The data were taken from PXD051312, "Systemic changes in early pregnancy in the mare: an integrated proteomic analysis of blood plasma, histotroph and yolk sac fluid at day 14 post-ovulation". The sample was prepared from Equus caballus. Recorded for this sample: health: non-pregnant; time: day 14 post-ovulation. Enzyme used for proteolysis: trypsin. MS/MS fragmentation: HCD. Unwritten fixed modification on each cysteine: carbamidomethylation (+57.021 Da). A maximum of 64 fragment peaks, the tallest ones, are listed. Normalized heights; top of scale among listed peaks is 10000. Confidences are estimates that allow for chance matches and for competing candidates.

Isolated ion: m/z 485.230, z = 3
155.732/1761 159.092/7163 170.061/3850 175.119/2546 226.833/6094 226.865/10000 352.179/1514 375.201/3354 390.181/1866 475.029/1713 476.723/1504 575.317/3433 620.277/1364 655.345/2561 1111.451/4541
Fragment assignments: y1 +R 175.119 | y3 +AE 375.201 | y5 +SL 575.317 | y9 1111.451 | y10++ +K 620.277 | int. TKC 390.181
Peptide call: ITKCCTDSLAER (90%)
Modifications: only the fixed ones; Formula: C57H100N18O22S2; Theoretical neutral mass: 1452.6701 Da; Bonds covered: 5 of 11; From protein: Albumin (ALB, P35747); Residues: 496-507; Species: Equus caballus; Precursor neutral mass: 1452.668 Da; Order taken from the database: I1-T2, C4-D7, S8-L9, A10-E11